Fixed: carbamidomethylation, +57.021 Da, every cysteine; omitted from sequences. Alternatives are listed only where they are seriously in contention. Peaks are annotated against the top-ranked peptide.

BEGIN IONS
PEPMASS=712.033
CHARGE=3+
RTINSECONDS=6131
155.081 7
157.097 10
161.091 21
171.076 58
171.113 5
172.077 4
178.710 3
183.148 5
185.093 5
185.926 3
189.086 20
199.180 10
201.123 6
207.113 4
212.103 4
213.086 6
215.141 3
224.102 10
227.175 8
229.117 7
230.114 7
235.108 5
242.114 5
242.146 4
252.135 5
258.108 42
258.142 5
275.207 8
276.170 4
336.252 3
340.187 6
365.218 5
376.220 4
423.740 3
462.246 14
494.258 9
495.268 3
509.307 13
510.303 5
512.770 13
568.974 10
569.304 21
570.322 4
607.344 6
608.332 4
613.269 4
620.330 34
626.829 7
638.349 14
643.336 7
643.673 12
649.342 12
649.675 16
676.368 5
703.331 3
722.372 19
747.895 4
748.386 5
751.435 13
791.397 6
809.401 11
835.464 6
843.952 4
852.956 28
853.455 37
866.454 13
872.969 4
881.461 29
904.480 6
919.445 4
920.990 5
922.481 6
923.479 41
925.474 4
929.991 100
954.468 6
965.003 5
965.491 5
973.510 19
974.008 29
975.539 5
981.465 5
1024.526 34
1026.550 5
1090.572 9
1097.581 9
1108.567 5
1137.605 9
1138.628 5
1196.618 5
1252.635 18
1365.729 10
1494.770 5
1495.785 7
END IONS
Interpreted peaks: 929.991: y17^2, 171.076: b2-H2O, 258.108: b3-H2O, 923.479: y8, 853.455: y15^2 isotope, 620.330: y5-H2O, 1024.526: y9, 974.008: y18^2 isotope, 881.461: y16^2, 852.956: y15^2, 569.304: y10^2, 161.091: a2, 189.086: b2, 973.510: y18^2, 1252.635: y11, 649.675: y18^3 isotope, 638.349: y5, 462.246: y8^2, 509.307: y4, 512.770: y9^2, 751.435: y6, 866.454: y7, 649.342: y18^3, 157.097: int. SP-CO, 1365.729: y12, 224.102: int. SPG-H2O, 494.258: int. PGPLE, 1137.605: y10, 275.207: y2, 155.081: int. PG, 229.117: int. LD, 626.829: y11^2, 1495.785: y13 isotope, 340.187: int. PLE, 201.123: int. LD-CO, 607.344: int. PGPLEL, 235.108: int. SF, 1494.770: y13, 242.114: int. SPG, 920.990: y17-H2O^2, 965.003: y18-NH3^2, 252.135: int. PGP, 185.093: int. SP, 365.218: int. PGPL, 747.895: y13^2, 376.220: y6^2, 207.113: int. SF-CO, 843.952: y15-H2O^2, 172.077: b2-H2O isotope, 276.170: int. FK, 215.141: int. LT
Sequences that fit:
1) STSPGPLELDLTGDLESFKK (confident, 99%)
Modified residues: none
Formula: C94H152N22O34
Calculated monoisotopic mass: 2133.0841 Da
Protein's organism: Cricetulus griseus

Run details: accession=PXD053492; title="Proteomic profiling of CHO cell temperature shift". The sample was sourced from Cricetulus griseus. Recorded for this sample: strain: CHO-K1 (monoclonal antibody producing); material: cells; medium: SFM-II; treatment: temperature shift to 31 °C. Proteolytic enzyme: trypsin. These are HCD spectra acquired on Orbitrap Eclipse.